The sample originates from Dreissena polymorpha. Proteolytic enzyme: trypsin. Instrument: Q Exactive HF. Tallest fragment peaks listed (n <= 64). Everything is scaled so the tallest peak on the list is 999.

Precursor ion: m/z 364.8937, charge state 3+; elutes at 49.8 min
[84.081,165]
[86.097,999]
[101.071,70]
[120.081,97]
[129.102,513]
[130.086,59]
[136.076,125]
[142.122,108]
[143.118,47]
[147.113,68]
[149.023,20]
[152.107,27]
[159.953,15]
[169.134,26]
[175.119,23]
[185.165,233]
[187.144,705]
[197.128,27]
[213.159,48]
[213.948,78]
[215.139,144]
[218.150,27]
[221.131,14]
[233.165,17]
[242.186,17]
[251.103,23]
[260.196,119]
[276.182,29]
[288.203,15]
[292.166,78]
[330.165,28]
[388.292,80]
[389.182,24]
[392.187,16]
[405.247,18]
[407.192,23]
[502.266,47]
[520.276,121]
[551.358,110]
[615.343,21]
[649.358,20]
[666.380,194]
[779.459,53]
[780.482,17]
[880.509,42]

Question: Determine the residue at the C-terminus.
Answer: K = lysine.

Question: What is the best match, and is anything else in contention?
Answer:
* VLTIDYKLK: 99%

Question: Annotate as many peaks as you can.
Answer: immonium K-NH3 = 84.081 | immonium L/I = 86.097 | y1-H2O = 129.102 | y1-NH3 = 130.086 | immonium Y = 136.076 | y1 = 147.113 | a2 = 185.165 | internal LT-CO = 187.144 | internal LT-H2O = 197.128 | b2 = 213.159 | internal LT = 215.139 | y2-H2O = 242.186 | y2 = 260.196 | y4 2+ = 276.182 | internal YK = 292.166 | internal TID = 330.165 | y3 = 388.292 | internal YKL = 405.247 | internal DYK = 407.192 | internal IDYK = 520.276 | y4 = 551.358 | y5-NH3 = 649.358 | y5 = 666.380 | y6 = 779.459 | y7 = 880.509

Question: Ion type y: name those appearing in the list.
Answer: y1, y2, y3, y4, y5, y6 and y7.

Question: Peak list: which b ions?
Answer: b2.